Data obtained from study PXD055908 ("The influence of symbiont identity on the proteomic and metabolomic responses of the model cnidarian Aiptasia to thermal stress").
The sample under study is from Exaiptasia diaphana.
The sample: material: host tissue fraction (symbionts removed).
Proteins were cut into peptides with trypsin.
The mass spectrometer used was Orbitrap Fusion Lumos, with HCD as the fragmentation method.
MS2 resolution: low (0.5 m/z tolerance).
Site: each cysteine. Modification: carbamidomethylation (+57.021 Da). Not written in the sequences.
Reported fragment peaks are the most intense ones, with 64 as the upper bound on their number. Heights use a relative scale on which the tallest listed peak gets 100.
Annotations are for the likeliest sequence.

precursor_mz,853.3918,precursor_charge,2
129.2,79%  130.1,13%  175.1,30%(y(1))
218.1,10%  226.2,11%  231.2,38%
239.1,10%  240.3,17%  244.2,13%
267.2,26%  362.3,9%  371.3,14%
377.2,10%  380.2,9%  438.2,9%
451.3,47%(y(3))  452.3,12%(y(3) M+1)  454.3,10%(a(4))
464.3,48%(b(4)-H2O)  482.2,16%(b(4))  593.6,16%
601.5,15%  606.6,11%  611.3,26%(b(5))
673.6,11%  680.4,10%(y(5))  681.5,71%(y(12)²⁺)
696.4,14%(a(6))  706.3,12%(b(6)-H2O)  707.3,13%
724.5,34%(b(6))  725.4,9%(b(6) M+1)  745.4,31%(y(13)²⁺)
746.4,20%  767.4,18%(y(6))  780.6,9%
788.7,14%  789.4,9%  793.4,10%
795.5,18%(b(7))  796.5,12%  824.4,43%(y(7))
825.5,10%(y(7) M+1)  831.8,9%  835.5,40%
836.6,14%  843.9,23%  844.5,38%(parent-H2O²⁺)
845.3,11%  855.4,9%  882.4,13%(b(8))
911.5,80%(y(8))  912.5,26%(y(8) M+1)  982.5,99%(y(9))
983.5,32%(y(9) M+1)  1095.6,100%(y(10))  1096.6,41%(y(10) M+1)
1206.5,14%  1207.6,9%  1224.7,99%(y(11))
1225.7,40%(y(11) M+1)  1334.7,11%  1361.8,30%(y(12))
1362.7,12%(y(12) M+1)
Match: TDKHELASGSNDFER
Reliability: 0.99
Chemical formula: C70H108N22O28 | Intensity explained: 66% | Cleavages seen: 11 of 14 | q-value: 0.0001 | Protein: Sushi, von Willebrand factor type A, EGF and pentraxin domain-containing protein 1-like (A0A913XCR5) | Protein positions: 52-66 | Protein's organism: Exaiptasia diaphana | Precursor neutral mass: 1704.769 Da | Stretches of unproven order: T1-D2, N11-D12, F13-E14